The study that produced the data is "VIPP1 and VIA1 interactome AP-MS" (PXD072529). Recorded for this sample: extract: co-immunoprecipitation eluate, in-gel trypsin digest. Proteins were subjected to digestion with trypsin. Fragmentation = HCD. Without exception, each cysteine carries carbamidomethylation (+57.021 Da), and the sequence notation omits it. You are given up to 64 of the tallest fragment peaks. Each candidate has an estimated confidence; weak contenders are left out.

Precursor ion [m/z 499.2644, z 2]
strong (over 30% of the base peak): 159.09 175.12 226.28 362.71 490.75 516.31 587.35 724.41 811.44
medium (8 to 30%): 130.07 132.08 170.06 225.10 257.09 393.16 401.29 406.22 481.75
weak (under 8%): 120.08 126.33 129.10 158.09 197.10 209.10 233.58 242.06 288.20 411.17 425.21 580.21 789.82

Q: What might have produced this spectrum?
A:
1. WSHADLLR: firm, 99%

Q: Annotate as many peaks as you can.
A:
y1-NH3	158.09
imm(W)	159.09
y1	175.12
internal SH-CO	197.10
internal HA	209.10
internal SH	225.10
y2	288.20
y6++	362.71
b3-H2O	393.16
y3	401.29
y7++	406.22
b3	411.17
prec-NH3++	490.75
y4	516.31
y5	587.35
y6	724.41
y7	811.44